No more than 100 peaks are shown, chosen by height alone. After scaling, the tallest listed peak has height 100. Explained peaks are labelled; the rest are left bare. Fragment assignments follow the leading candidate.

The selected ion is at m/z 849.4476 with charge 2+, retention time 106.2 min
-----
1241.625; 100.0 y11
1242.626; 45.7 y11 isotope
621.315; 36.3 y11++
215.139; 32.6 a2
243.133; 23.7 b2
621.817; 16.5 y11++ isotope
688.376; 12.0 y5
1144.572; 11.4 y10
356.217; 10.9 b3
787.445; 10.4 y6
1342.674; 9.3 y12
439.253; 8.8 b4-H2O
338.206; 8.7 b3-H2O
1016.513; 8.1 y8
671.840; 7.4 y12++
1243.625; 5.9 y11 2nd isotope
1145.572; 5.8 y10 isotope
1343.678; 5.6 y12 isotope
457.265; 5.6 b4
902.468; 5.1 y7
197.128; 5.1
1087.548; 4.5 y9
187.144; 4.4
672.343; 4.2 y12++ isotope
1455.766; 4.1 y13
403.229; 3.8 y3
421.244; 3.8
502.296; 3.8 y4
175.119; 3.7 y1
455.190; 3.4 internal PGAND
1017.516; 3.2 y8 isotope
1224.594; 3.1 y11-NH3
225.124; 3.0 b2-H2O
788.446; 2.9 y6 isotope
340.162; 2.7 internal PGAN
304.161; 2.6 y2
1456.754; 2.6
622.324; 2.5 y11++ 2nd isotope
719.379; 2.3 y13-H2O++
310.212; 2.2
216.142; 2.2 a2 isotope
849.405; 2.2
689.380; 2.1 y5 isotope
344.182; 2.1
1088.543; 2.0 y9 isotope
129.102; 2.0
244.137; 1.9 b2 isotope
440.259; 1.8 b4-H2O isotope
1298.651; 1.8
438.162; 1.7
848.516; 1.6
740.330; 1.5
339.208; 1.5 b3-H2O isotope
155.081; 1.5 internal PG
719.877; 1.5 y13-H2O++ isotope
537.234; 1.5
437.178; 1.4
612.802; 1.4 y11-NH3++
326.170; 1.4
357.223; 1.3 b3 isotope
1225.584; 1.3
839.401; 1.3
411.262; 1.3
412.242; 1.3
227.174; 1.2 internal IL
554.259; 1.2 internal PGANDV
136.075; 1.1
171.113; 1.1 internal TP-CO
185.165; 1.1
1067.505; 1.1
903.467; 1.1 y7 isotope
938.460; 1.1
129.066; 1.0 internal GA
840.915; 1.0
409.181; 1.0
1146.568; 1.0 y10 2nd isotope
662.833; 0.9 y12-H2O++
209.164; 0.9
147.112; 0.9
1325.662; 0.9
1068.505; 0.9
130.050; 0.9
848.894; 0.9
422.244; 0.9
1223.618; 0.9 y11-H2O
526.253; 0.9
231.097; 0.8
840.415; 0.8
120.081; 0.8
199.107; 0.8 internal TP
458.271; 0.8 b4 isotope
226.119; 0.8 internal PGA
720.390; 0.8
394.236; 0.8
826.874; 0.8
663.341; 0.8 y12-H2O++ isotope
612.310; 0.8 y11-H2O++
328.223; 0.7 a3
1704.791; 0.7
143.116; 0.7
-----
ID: EILTPGANDVWVVER
ID confidence: 99%
Modifications: none; Precursor mass error: +1.3 ppm; Intensity explained: 88%; Bonds covered: 13 of 14; From protein: Ribosome maturation factor RimM (rimM, A0ABM5LW75); Organism: Bacillus atrophaeus; Residues the ladder does not order: E1-I2

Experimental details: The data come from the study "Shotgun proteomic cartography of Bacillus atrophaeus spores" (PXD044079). organism=Bacillus atrophaeus ATCC 9372. Recorded for this sample: strain: ATCC 9372; material: spores; extract: SDS-PAGE single band, trypsin digest. Cleavage enzyme: trypsin. Tandem mass spectra were obtained on Q Exactive HF.